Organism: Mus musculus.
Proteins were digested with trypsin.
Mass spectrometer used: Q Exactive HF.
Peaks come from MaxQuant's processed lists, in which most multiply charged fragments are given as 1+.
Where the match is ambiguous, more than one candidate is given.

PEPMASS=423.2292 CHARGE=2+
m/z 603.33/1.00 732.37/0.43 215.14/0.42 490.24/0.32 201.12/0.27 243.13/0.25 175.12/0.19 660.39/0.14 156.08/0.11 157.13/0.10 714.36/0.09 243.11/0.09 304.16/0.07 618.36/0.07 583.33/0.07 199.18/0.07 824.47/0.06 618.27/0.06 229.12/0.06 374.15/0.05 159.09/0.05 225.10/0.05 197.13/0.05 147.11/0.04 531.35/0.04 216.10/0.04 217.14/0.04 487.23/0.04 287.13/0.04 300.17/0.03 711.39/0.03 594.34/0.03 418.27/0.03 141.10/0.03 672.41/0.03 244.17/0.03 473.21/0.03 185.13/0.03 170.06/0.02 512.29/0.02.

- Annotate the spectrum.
  175.12,y1 +R
490.24,y4 +MSP
603.33,y5 +I
732.37,y6 +E
243.13,b2 +IE
473.21,y4-NH3
714.36,y6-H2O
215.14,a2

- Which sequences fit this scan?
  IEIMSPR (confidence 0.95)